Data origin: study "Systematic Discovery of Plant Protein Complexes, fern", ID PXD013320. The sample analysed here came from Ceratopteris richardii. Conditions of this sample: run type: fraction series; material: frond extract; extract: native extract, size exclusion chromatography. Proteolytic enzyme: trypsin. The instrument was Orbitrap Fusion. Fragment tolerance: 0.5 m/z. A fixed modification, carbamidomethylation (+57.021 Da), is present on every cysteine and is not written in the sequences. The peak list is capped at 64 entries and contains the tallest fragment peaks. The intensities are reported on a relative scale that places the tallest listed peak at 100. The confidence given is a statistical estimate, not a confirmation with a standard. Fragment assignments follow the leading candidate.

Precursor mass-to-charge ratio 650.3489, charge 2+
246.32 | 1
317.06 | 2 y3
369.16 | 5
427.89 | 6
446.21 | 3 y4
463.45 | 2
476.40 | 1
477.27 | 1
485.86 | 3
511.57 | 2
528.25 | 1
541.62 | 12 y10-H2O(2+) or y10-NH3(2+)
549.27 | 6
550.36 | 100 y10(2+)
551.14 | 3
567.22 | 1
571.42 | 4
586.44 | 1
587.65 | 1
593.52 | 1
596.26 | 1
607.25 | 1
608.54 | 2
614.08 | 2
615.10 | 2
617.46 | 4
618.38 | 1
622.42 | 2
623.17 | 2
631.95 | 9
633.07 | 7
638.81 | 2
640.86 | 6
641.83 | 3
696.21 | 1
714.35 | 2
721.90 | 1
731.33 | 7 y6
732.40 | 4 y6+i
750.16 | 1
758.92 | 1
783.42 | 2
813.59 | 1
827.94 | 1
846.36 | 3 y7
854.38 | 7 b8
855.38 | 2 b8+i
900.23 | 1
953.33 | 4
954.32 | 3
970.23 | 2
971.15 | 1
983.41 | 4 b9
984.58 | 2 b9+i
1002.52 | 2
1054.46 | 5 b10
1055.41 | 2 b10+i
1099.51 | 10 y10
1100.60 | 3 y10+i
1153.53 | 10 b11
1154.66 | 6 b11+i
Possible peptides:
1. SLPGVDREEAVK	high, 99%
Modifications: none
Mass error: +0.2 ppm
Cleavages seen: 7 of 11
Protein match: glutathione transferase (KP509_23G046600, A0A8T2S000)
Species: Ceratopteris richardii
Order not shown by the fragments: S1-L2, P3-V5, R7-E8